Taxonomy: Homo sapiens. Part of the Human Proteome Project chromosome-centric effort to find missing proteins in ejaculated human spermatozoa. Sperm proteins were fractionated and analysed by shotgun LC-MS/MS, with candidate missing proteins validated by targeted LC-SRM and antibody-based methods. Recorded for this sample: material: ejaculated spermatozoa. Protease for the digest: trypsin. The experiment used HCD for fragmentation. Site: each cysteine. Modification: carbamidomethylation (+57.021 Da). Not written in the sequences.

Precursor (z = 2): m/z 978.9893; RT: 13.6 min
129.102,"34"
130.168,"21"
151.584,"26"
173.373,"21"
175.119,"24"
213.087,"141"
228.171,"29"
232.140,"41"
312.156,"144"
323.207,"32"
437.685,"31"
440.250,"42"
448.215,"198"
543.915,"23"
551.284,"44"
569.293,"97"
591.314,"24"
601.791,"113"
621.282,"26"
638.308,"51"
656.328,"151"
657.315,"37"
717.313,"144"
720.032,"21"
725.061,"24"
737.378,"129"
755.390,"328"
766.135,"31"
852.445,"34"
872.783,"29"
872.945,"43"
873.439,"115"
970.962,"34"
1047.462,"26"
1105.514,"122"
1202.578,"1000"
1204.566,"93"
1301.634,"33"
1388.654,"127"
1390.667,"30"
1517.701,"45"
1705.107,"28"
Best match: PDVKESVPPKYPGDSEGR (confidence 99%)
Mass error: +2.6 ppm
Share of listed intensity explained: 79%
Backbone bonds with an ion: 11 of 17
Source protein: T-complex protein 11 homolog (TCP11, Q8WWU5)
Organism: Homo sapiens
Neutral mass: 1955.964 Da
Residues whose order the peaks leave open: P1-D2, P9-Y11, P12-D14, S15-E16
Annotated peaks: 175.119 -> y1, 213.087 -> b2, 228.171 -> int VK, 232.140 -> y2, 312.156 -> b3, 323.207 -> int PPK, 440.250 -> b4, 448.215 -> y4, 551.284 -> b5-H2O, 569.293 -> b5, 601.791 -> y11++, 638.308 -> b6-H2O, 656.328 -> b6, 717.313 -> y7, 737.378 -> b7-H2O, 755.390 -> b7, 852.445 -> b8, 872.945 -> y16++, 1105.514 -> y10, 1202.578 -> y11, 1301.634 -> y12, 1517.701 -> y14